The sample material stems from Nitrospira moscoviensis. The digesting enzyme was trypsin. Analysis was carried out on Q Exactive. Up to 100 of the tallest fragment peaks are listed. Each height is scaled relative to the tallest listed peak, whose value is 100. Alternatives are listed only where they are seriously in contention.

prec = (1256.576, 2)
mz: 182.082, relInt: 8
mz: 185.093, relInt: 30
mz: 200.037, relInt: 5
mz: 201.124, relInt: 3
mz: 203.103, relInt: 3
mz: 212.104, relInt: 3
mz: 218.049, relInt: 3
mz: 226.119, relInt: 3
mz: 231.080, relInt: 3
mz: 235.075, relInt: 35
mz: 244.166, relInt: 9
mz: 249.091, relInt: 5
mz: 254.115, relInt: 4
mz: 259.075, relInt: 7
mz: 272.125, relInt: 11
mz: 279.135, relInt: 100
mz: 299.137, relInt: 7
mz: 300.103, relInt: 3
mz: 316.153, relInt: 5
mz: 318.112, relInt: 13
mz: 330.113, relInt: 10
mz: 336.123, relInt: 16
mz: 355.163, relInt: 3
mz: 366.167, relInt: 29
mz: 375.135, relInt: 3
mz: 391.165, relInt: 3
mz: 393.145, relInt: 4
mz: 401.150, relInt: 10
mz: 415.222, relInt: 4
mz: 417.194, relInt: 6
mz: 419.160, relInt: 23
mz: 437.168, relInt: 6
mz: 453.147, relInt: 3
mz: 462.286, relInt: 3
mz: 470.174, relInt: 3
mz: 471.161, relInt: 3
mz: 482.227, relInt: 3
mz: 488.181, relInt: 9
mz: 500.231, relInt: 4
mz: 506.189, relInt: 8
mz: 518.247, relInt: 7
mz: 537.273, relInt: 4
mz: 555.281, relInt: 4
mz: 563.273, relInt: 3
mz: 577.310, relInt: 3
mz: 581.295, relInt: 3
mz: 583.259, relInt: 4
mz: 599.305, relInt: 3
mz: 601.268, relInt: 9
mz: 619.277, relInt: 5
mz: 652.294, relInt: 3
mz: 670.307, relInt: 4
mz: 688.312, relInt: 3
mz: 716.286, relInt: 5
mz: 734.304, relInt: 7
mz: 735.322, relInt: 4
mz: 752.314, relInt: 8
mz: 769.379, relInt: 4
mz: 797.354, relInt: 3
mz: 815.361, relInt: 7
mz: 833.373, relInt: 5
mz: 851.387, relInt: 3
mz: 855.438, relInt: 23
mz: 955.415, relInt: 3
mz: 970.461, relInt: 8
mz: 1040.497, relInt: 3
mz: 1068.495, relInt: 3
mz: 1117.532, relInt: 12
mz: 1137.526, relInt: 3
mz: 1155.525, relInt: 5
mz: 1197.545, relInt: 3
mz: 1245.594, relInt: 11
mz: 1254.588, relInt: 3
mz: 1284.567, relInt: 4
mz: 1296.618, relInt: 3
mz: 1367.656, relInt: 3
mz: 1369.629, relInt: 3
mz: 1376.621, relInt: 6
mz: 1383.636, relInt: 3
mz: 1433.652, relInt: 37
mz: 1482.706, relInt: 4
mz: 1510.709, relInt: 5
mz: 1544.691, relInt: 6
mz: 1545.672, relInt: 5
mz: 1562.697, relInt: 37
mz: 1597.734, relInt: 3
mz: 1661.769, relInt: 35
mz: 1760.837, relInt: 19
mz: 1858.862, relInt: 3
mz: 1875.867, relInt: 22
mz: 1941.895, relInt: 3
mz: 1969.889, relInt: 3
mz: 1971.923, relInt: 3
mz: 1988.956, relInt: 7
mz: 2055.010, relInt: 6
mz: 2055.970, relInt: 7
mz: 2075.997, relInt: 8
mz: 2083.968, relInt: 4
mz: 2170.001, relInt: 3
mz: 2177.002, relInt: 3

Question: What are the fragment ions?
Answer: y1 = 182.082, y2 = 279.135, y3 = 366.167, y7 = 855.438, y8 = 970.461, y9 = 1117.532, y10 = 1245.594, y12 = 1433.652, y13 = 1562.697, y14 = 1661.769, y15 = 1760.837, y16 = 1875.867, y17 = 1988.956, y18 = 2075.997, b2 = 235.075, b3 = 336.123, b4 = 437.168, b7 = 752.314, b8 = 851.387, y13-H2O = 1544.691, y13-NH3 = 1545.672, y17-NH3 = 1971.923, b3-CH4SO = 272.125, b3-H2O = 318.112, b4-H2O = 419.160, b5-H2O = 506.189, b6-H2O = 619.277, b7-CH4SO = 688.312, b7-H2O = 734.304, b8-H2O = 833.373, b18-CH4SO = 1969.889, internal-SP = 185.093, internal-SL = 201.124, internal-TT = 203.103, internal-M[Oxidation]T-H2O = 231.080, internal-M[Oxidation]T = 249.091, internal-SLD = 316.153, internal-QFD = 391.165, internal-SLDV = 415.222

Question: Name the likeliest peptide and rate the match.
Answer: SM[Oxidation]TTSLDVVEGMQFDRGYISPY
Assignment confidence: firm